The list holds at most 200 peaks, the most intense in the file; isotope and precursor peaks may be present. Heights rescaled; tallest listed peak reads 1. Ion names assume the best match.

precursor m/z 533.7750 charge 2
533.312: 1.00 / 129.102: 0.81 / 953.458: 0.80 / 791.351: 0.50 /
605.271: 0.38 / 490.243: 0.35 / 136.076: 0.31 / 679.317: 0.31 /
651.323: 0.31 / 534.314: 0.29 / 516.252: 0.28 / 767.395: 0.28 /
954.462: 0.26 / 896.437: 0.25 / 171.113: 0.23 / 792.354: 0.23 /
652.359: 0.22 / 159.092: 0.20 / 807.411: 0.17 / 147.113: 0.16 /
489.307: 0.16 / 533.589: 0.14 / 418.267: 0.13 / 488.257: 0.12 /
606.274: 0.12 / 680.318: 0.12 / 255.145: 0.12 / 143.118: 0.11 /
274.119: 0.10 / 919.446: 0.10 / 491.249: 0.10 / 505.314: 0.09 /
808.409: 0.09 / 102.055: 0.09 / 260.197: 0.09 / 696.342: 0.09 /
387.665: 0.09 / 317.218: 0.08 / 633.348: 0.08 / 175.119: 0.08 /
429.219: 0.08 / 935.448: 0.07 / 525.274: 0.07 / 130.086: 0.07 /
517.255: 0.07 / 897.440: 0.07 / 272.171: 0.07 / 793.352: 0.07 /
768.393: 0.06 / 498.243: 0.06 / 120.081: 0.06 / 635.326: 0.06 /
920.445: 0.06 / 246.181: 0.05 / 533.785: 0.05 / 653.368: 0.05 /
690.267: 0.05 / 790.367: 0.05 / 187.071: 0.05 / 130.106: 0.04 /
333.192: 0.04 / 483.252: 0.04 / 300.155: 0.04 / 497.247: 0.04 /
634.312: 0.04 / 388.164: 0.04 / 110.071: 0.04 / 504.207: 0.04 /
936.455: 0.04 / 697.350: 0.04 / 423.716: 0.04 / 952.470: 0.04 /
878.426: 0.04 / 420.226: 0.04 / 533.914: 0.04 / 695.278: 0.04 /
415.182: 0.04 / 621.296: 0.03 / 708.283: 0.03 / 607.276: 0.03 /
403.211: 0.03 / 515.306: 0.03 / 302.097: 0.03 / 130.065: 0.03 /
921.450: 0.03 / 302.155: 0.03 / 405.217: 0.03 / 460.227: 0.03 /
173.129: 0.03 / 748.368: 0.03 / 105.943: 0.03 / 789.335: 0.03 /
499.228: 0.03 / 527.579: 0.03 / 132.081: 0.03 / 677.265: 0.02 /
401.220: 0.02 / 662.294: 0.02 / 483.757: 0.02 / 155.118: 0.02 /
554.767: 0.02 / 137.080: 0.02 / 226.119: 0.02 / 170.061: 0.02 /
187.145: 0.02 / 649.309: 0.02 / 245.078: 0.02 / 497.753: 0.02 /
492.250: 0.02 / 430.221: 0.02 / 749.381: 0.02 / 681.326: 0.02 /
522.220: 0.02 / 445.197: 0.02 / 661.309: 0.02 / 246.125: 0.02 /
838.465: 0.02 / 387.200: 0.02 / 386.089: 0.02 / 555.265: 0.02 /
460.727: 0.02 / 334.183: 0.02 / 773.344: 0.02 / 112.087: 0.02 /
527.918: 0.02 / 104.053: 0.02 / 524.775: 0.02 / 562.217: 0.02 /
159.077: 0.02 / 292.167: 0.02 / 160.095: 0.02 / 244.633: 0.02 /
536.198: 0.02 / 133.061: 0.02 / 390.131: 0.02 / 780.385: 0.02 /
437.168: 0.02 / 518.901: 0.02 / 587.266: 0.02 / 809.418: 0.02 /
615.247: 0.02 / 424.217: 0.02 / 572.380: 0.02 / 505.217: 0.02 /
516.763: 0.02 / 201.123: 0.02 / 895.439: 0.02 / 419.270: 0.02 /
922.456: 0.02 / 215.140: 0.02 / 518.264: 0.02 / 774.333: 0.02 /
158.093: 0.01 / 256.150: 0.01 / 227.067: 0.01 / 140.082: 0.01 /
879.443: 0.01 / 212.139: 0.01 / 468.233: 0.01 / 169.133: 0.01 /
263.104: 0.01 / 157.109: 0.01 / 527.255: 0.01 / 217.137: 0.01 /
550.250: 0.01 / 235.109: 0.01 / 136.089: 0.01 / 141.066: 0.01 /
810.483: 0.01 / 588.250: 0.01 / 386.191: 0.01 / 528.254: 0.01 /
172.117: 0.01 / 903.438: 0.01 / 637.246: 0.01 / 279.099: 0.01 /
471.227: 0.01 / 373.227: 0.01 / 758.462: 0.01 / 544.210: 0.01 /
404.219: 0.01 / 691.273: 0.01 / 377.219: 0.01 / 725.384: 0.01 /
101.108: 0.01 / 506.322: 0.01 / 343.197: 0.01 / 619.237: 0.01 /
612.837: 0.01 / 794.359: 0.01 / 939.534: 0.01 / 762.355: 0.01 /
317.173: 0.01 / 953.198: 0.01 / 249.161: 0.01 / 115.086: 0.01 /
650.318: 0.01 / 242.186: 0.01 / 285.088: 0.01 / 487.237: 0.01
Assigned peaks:
101.11,immonium K
102.06,immonium E
129.10,y1-H2O
130.09,y1-NH3
130.11,y1-H2O isotope
136.08,immonium Y
137.08,immonium Y isotope
143.12,a2
147.11,y1
171.11,b2
172.12,b2 isotope
246.18,y2
300.16,b3
302.10,internal-GED
317.22,y3
343.20,internal-ATAV
415.18,b4
418.27,y4
419.27,y4 isotope
489.31,y5
524.78,parent-H2O++
749.38,y7-H2O
767.40,y7
768.39,y7 isotope
878.43,y8-H2O
896.44,y8
897.44,y8 isotope
935.45,y9-H2O
936.46,y9-H2O isotope
953.46,y9
954.46,y9 isotope
Possible identities:
* LGEDYATAVK, probability 0.99
Modified residues: none
Theoretical neutral mass: 1065.5342 Da
Error: +1.1 ppm
Bonds covered: 9 of 9
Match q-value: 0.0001
From protein: HlyD family efflux transporter periplasmic adaptor subunit (Amuc_0694, B2UPZ6)
Residues: 212-221
Protein's organism: Akkermansia muciniphila
Residues the ladder does not order: none
Apparently also in the isolation window: RGTNSYKWDSMPR/3 at m/z 533.26, with y1 175.12, y2 272.17, y3 403.21, b4 429.22, y4 490.24, b5 516.25, y5 605.27, b6 679.32, y6 791.35, b7 807.41, y7 919.45

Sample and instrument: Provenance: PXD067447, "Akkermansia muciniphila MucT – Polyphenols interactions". The sample was prepared from Akkermansia muciniphila ATCC BAA-835. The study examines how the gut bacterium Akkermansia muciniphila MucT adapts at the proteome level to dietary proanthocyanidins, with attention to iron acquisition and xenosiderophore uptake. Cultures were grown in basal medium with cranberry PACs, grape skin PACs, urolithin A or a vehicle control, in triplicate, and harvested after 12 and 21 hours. The sample: strain: MucT (ATCC BAA-835); material: cells; medium: basal medium; treatment: vehicle control; time: 12 h. The protein sample was treated with trypsin for digestion. MS/MS on Orbitrap Exploris 480, fragmentation by HCD.